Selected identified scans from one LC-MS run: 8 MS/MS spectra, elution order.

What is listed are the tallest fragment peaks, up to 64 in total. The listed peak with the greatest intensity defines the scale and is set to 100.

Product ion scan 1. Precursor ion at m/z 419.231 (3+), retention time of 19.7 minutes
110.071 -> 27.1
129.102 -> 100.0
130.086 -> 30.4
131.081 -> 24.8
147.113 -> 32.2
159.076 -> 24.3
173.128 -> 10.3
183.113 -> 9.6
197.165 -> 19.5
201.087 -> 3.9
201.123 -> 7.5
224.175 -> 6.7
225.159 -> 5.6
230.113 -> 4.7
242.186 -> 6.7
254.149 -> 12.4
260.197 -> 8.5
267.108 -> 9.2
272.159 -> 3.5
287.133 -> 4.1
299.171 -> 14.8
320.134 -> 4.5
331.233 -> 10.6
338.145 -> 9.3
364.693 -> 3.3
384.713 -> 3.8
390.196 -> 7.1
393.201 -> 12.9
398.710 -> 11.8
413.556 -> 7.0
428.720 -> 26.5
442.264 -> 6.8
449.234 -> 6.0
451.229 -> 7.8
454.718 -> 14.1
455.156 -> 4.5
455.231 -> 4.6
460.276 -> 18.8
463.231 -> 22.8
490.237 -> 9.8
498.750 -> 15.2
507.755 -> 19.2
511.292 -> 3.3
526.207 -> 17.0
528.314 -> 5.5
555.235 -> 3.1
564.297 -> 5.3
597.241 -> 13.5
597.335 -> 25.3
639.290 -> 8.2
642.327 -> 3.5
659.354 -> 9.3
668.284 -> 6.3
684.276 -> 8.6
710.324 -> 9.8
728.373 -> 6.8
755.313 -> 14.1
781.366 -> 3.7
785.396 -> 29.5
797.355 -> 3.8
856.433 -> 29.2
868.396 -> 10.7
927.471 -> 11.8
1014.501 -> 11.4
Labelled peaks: y1 at 147.113, y2 at 260.197, y3 at 331.233, y4 at 460.276, y5 at 597.335, y5²⁺ at 299.171, y6 at 728.373, y6²⁺ at 364.693, y7 at 785.396, y7²⁺ at 393.201, y8 at 856.433, y8²⁺ at 428.720, y9 at 927.471, y10 at 1014.501, y10²⁺ at 507.755, y11²⁺ at 564.297, b2 at 242.186, b6 at 528.314, b7 at 659.354, b8²⁺ at 398.710, b9²⁺ at 463.231, b10²⁺ at 498.750, y1-H2O at 129.102, y1-NH3 at 130.086, y4-H2O at 442.264, y9-H2O²⁺ at 455.231, b2-H2O at 224.175, b2-NH3 at 225.159, b6-NH3 at 511.292, b7-NH3 at 642.327, b8-NH3²⁺ at 390.196, b9-NH3²⁺ at 454.718, b10-NH3²⁺ at 490.237, p-NH3³⁺ at 413.556, SA-CO internal at 131.081, SA internal at 159.076, LS-CO internal at 173.128, LS-H2O internal at 183.113, EA internal at 201.087, LS internal at 201.123, SAA internal at 230.113, LSA-H2O internal at 254.149, HE internal at 267.108, LSA internal at 272.159, SAAG internal at 287.133, HEA-H2O internal at 320.134, HEA internal at 338.145, HEAL internal at 451.229, immonium H at 110.071
Best match: KLSAAGMHEALK (0.99)
Cleavages seen: 11 of 11
Observed mass: 1254.671 Da

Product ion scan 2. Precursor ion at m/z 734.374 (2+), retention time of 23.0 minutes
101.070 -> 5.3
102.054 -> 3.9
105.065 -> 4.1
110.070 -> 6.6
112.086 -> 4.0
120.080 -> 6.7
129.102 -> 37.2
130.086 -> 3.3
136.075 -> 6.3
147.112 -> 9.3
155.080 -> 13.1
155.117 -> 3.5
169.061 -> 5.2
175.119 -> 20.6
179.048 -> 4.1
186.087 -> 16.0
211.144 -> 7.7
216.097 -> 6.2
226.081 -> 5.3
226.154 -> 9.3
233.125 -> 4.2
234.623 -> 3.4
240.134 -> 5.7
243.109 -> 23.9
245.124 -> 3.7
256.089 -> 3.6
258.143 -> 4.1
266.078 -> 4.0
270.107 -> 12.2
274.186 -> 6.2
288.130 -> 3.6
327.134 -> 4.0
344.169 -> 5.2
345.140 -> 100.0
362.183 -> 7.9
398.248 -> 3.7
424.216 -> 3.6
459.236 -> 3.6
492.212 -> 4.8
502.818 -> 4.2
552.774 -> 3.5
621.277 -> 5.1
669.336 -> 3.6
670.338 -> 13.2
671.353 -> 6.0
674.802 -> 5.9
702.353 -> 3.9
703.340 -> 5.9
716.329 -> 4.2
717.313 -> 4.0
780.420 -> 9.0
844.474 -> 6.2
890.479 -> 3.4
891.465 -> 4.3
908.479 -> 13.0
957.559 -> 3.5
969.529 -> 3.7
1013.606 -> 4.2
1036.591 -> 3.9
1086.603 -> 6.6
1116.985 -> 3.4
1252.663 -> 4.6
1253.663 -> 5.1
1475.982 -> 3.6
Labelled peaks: y1 at 175.119, y2 at 274.186, y6 at 780.420, y7 at 908.479, y10 at 1252.663, b2 at 216.097, y7-H2O at 890.479, y7-NH3 at 891.465, immonium Q at 101.070, immonium E at 102.054, immonium R-NH3 at 112.086, immonium Y at 136.075, y10 isotope at 1253.663
Best match: SQSEKQTYLEVR (0.90)
Cleavages seen: 5 of 11
Observed mass: 1466.733 Da

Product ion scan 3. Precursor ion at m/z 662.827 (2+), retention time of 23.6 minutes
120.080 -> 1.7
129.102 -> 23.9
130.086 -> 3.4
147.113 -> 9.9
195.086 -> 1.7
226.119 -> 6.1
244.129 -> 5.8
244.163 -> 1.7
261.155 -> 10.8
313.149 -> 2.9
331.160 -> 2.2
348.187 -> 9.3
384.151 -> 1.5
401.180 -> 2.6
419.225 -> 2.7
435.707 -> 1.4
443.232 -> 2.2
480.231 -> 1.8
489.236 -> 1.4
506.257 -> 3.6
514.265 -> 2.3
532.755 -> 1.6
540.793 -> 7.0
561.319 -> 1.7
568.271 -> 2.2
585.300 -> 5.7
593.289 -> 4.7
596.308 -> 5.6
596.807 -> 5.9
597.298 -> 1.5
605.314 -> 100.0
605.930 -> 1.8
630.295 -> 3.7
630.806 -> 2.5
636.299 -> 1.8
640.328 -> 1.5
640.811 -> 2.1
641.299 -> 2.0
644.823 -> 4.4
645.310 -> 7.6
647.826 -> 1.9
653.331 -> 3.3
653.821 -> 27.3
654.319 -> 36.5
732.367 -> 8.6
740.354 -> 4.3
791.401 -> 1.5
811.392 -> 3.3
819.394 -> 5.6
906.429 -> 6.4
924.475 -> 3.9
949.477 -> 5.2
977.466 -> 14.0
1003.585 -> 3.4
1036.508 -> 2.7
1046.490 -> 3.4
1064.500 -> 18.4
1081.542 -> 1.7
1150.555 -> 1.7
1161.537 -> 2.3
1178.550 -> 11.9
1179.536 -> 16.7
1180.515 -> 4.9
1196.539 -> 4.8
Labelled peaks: y1 at 147.113, y2 at 261.155, y3 at 348.187, y4 at 419.225, y5 at 506.257, y6 at 593.289, y7 at 740.354, y8 at 811.392, y9 at 924.475, y10²⁺ at 540.793, y11²⁺ at 605.314, b3 at 401.180, b4 at 514.265, b5 at 585.300, b6 at 732.367, b7 at 819.394, b8 at 906.429, b9 at 977.466, b9²⁺ at 489.236, b10 at 1064.500, b10²⁺ at 532.755, b11 at 1178.550, y1-H2O at 129.102, y1-NH3 at 130.086, y2-NH3 at 244.129, y3-NH3 at 331.160, y11-H2O²⁺ at 596.308, y11-NH3²⁺ at 596.807, b3-NH3 at 384.151, b5-NH3 at 568.271, b9-H2O²⁺ at 480.231, b10-H2O at 1046.490, a7 at 791.401, a9 at 949.477, a10 at 1036.508, a11 at 1150.555, p-H2O²⁺ at 653.821, p-NH3²⁺ at 654.319, immonium F at 120.080
Best match: DERLAFSSASNK (0.99)
Cleavages seen: 11 of 11
Observed mass: 1323.639 Da

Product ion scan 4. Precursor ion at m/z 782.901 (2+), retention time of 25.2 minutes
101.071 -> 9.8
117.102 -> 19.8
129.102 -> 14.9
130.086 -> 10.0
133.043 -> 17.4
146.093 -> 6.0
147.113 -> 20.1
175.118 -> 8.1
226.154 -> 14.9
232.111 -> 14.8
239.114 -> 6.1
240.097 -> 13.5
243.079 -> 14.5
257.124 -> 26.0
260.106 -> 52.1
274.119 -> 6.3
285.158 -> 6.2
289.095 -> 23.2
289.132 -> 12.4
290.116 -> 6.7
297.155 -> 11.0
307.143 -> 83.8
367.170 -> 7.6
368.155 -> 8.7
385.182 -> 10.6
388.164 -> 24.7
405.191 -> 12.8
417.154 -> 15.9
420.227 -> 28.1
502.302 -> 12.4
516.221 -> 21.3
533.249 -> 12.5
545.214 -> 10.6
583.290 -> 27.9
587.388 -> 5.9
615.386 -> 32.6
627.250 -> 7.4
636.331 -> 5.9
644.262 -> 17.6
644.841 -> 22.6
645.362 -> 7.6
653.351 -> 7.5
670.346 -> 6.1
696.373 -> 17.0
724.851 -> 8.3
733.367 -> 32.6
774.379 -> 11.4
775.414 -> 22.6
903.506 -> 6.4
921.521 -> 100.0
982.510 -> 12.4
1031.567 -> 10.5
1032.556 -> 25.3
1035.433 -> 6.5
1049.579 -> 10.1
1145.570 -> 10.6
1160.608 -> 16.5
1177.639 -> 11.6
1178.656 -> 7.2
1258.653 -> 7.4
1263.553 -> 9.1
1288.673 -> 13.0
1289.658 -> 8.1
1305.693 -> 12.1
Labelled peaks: y1 at 147.113, y2 at 307.143, y3 at 420.227, y4 at 583.290, y5 at 696.373, y7 at 921.521, y8 at 1049.579, y9 at 1177.639, y10 at 1305.693, y10²⁺ at 653.351, y11²⁺ at 733.367, b2 at 260.106, b3 at 388.164, b4 at 516.221, b8 at 982.510, b9 at 1145.570, b10 at 1258.653, y1-H2O at 129.102, y1-NH3 at 130.086, y2-H2O at 289.132, y2-NH3 at 290.116, y8-NH3 at 1032.556, y9-NH3 at 1160.608, y10-NH3 at 1288.673, y10-NH3²⁺ at 644.841, y11-NH3²⁺ at 724.851, b5-NH3 at 627.250, a2 at 232.111, PK internal at 226.154, QQ internal at 257.124, LC(cam) internal at 274.119, C(cam)Q internal at 289.095, QQQ internal at 385.182, C(cam)QQ internal at 417.154, PKLY internal at 502.302, C(cam)QQQ internal at 545.214, PKLYL internal at 615.386, PKLYLC(cam) internal at 775.414, immonium Q at 101.071, immonium C(cam) at 133.043
Best match: VC(cam)QQQPKLYLC(cam)K (0.99)
Cleavages seen: 10 of 11
Observed mass: 1563.787 Da

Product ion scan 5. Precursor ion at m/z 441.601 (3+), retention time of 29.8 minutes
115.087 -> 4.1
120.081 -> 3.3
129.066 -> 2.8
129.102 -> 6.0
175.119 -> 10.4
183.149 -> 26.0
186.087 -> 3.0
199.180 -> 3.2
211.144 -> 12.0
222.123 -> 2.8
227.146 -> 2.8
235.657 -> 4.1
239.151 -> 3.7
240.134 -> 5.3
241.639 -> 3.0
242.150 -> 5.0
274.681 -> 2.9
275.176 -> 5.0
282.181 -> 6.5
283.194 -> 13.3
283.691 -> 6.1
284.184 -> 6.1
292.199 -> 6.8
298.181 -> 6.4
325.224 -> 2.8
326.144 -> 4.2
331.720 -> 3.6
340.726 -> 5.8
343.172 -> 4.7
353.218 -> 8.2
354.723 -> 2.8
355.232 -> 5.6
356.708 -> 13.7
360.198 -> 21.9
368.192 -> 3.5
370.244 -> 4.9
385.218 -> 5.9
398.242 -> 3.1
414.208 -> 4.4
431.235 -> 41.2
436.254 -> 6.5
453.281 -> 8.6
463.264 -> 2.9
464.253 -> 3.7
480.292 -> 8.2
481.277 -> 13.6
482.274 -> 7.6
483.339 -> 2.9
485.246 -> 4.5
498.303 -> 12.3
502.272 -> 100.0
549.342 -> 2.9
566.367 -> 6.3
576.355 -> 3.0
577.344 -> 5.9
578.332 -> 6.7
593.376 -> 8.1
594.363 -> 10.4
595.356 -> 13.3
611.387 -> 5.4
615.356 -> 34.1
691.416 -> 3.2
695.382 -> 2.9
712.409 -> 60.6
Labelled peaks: y1 at 175.119, y3 at 360.198, y4 at 431.235, y5 at 502.272, y6 at 615.356, y7 at 712.409, y7²⁺ at 356.708, b3 at 385.218, b4 at 498.303, b5 at 611.387, b6²⁺ at 354.723, y3-NH3 at 343.172, y4-NH3 at 414.208, y5-NH3 at 485.246, y7-NH3 at 695.382, b2-H2O at 239.151, b2-NH3 at 240.134, b2-H2O²⁺ at 120.081, b3-NH3 at 368.192, b4-H2O at 480.292, b4-NH3 at 481.277, b5-H2O at 593.376, b5-NH3 at 594.363, b6-NH3 at 691.416, AG internal at 129.066, LP-CO internal at 183.149, GQ internal at 186.087, LP internal at 211.144, QL internal at 242.150, PLA internal at 282.181, PLAA internal at 353.218, QLL internal at 355.232, KQL internal at 370.244
Best match: QKQLLPLAAGQR (0.99)
Cleavages seen: 8 of 11
Observed mass: 1321.781 Da

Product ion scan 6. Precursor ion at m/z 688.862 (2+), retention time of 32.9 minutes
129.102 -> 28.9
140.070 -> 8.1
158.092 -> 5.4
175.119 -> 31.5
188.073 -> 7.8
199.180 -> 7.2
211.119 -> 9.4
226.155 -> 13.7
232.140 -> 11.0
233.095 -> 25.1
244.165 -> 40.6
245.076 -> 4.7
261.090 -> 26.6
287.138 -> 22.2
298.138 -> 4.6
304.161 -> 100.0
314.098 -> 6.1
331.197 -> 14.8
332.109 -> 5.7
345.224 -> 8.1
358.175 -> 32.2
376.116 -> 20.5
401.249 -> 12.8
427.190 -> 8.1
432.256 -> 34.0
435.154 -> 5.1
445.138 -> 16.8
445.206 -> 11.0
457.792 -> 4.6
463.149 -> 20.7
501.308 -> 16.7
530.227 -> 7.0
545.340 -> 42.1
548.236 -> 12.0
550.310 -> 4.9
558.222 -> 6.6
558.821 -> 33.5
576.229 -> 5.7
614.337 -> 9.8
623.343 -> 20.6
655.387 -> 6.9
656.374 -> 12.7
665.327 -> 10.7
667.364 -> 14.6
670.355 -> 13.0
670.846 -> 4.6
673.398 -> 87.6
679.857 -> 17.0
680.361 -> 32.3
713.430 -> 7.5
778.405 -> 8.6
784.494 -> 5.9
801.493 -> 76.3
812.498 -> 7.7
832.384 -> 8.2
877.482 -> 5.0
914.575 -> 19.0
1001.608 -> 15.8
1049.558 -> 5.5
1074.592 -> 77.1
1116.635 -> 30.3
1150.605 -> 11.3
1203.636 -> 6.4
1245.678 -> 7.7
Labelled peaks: y1 at 175.119, y2 at 232.140, y3 at 345.224, y4 at 432.256, y5 at 545.340, y6 at 673.398, y7 at 801.493, y7²⁺ at 401.249, y8 at 914.575, y8²⁺ at 457.792, y9 at 1001.608, y9²⁺ at 501.308, y10 at 1116.635, y10²⁺ at 558.821, y11 at 1245.678, y11²⁺ at 623.343, b2 at 261.090, b3 at 376.116, b4 at 463.149, b5 at 576.229, b7 at 832.384, y1-NH3 at 158.092, y6-H2O at 655.387, y6-NH3 at 656.374, y10-NH3²⁺ at 550.310, y11-H2O²⁺ at 614.337, b4-H2O at 445.138, b5-H2O at 558.222, a2 at 233.095, a4 at 435.154, a5 at 548.236, p-H2O²⁺ at 679.857, ED internal at 245.076, EDS-H2O internal at 314.098, EDS internal at 332.109
Best match: MEDSLKQLSLGR (0.99)
Cleavages seen: 11 of 11
Observed mass: 1375.709 Da
Likely interfering peptide: ARTTAVLVFDER (2+, m/z 689.38): y2 at 304.161, y5 at 665.327, b7 at 713.430, y6 at 778.405, b8 at 812.498, y7 at 877.482, y9 at 1049.558, b10 at 1074.592, y10 at 1150.605, b11 at 1203.636

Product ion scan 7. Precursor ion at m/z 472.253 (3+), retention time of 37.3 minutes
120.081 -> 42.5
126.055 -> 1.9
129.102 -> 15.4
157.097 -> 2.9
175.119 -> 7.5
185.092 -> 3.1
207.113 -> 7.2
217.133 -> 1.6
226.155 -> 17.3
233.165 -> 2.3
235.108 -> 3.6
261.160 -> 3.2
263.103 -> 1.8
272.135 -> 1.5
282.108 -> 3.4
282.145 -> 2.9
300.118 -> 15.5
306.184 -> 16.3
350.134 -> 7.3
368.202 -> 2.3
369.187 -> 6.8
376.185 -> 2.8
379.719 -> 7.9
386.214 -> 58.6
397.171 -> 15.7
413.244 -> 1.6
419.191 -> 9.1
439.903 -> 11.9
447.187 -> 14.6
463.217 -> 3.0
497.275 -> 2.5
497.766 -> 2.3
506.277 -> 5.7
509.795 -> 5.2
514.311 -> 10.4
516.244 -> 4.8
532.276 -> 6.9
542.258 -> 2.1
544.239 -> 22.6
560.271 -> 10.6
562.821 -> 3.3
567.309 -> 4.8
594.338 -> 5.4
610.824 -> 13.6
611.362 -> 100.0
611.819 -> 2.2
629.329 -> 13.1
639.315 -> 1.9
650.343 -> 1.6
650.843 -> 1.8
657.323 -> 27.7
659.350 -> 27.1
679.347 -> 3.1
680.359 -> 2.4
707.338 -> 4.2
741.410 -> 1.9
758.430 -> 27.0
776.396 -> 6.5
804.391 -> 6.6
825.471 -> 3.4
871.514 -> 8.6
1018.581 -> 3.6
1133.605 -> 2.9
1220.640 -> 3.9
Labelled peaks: y1 at 175.119, y3 at 386.214, y4 at 514.311, y5 at 611.362, y5²⁺ at 306.184, y6 at 758.430, y6²⁺ at 379.719, y7 at 871.514, y8 at 1018.581, y8²⁺ at 509.795, y9 at 1133.605, y9²⁺ at 567.309, y10 at 1220.640, y10²⁺ at 610.824, y11²⁺ at 659.350, y11³⁺ at 439.903, b3 at 282.145, b4 at 397.171, b5 at 544.239, b6 at 657.323, b7 at 804.391, y2-NH3 at 272.135, y3-H2O at 368.202, y3-NH3 at 369.187, y5-NH3 at 594.338, y6-NH3 at 741.410, y11-H2O²⁺ at 650.343, y11-NH3²⁺ at 650.843, b6-H2O at 639.315, b11-H2O²⁺ at 611.819, a5 at 516.244, a6 at 629.329, a7 at 776.396, PS-CO internal at 157.097, PS internal at 185.092, PK internal at 226.155, FL-CO internal at 233.165, DF-CO internal at 235.108, FL internal at 261.160, DF internal at 263.103, PSD-H2O internal at 282.108, PSD internal at 300.118, SDF internal at 350.134, DFL internal at 376.185, PSDF internal at 447.187, SDFL internal at 463.217, PSDFL internal at 560.271, PSDFLF internal at 707.338, immonium F at 120.081
Best match: PPSDFLFPKPNR (0.99)
Cleavages seen: 10 of 11
Observed mass: 1413.737 Da

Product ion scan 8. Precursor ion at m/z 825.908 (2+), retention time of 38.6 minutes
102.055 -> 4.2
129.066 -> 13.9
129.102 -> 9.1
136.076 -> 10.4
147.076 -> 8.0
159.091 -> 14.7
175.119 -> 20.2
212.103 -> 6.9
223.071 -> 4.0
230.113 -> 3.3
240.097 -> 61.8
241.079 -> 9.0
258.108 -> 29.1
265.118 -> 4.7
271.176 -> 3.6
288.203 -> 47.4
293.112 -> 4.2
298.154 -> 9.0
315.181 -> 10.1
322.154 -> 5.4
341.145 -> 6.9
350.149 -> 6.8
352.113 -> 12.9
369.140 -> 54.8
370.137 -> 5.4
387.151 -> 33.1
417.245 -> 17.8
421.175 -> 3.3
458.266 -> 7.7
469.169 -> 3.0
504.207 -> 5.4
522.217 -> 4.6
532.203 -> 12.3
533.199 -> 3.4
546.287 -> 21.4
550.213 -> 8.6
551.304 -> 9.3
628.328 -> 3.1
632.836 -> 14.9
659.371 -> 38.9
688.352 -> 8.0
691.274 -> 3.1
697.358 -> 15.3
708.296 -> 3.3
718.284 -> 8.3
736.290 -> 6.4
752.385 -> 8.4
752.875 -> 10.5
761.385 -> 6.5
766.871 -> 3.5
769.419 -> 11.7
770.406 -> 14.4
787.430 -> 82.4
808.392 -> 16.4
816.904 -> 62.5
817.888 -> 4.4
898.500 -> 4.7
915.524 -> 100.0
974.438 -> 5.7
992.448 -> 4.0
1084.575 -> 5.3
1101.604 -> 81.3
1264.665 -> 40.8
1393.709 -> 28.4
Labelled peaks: y1 at 175.119, y2 at 288.203, y3 at 417.245, y4 at 546.287, y5 at 659.371, y6 at 787.430, y7 at 915.524, y7²⁺ at 458.266, y8 at 1101.604, y8²⁺ at 551.304, y9 at 1264.665, y9²⁺ at 632.836, y10 at 1393.709, y10²⁺ at 697.358, y11²⁺ at 761.385, b2 at 258.108, b3 at 387.151, b4 at 550.213, b5 at 736.290, b7 at 992.448, y2-NH3 at 271.176, y6-H2O at 769.419, y6-NH3 at 770.406, y7-NH3 at 898.500, y8-NH3 at 1084.575, y10-H2O²⁺ at 688.352, y11-H2O²⁺ at 752.385, y11-NH3²⁺ at 752.875, b2-H2O at 240.097, b2-NH3 at 241.079, b3-H2O at 369.140, b4-H2O at 532.203, b5-H2O at 718.284, b7-H2O at 974.438, a1 at 102.055, a2 at 230.113, a4 at 522.217, a5 at 708.296, p-H2O²⁺ at 816.904, EY-CO internal at 265.118, EY internal at 293.112, WK internal at 315.181, YW-CO internal at 322.154, YW internal at 350.149, immonium Y at 136.076, immonium W at 159.091
Best match: EQEYWKQLEEIR (0.99)
Cleavages seen: 11 of 11
Observed mass: 1649.801 Da

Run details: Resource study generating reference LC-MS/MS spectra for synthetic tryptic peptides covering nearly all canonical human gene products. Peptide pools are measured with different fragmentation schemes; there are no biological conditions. The sample: run type: standard. Fragmentation type: HCD. No biological sample was used; the peptides were synthesised.